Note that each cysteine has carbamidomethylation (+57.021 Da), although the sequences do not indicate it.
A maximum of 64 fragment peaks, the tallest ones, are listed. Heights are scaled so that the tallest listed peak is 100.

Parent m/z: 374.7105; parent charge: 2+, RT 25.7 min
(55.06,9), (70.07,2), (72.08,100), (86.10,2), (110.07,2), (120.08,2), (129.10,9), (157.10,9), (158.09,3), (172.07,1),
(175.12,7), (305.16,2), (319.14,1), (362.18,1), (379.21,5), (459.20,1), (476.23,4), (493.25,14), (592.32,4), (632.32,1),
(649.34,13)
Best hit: VGVNGFR
Match confidence: 0.99
Chemical formula: C33H53N11O9
Monoisotopic mass: 747.4028 Da
Matched intensity: 91%
Bond coverage: 5 of 6
Residues the ladder does not order: G5-F6
Peaks accounted for:
(55.06,9) <unknown>, (70.07,2) <unknown>, (72.08,100) <imm V>, (86.10,2) <unknown>, (110.07,2) <unknown>, (120.08,2) <imm F>, (129.10,9) <a2>, (157.10,9) <b2>, (158.09,3) <y1-NH3>, (172.07,1) <NG internal>,
(175.12,7) <y1>, (305.16,2) <y2-NH3>, (319.14,1) <NGF internal>, (362.18,1) <y3-NH3>, (379.21,5) <y3>, (459.20,1) <unknown>, (476.23,4) <y4-NH3>, (493.25,14) <y4>, (592.32,4) <y5>, (632.32,1) <y6-NH3>,
(649.34,13) <y6>

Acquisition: Species listed for the study: Candidatus Kuenenia stuttgartensis and Candidatus Brocadia sapporoensis. Conditions of this sample: material: enrichment culture biomass. Proteins were cut into peptides with trypsin. The instrument was Q Exactive, and the fragmentation method was HCD.